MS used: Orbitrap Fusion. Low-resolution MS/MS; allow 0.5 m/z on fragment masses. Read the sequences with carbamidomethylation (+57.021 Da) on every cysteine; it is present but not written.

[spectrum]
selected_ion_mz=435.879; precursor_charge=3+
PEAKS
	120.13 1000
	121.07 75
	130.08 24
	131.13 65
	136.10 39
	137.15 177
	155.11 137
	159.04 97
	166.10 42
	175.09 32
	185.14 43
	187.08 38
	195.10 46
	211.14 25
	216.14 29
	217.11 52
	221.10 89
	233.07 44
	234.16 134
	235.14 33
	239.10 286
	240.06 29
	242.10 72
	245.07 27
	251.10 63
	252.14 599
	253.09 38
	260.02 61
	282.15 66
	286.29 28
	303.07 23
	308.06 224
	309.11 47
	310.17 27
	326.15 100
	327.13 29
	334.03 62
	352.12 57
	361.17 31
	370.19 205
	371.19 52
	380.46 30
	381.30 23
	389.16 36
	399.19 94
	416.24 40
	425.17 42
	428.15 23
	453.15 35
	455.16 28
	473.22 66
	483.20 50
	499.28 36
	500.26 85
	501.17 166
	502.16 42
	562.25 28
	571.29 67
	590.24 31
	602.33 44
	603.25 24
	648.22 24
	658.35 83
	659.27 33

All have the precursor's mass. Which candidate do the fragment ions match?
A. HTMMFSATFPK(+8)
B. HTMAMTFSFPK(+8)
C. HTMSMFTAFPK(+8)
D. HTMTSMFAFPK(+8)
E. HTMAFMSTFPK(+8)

Best fit: A
Match counts for b and y ions: 14 for A, 9 for B, 10 for C, 8 for D and 10 for E.

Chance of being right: 99%
Ions assigned:
y_1	155.11
y_2	252.14
y_3	399.19
y_4	500.26
y_5	571.29
y_6	658.35
b_2	239.10
b_3	370.19
b_4	501.17
b_5	648.22
y_1-18	137.15
y_2-18	234.16
b_2-18	221.10
b_3-18	352.12
a_2	211.14
F immonium	120.13
b_3 isotope	371.19
b_4 isotope	502.16
y_6 isotope	659.27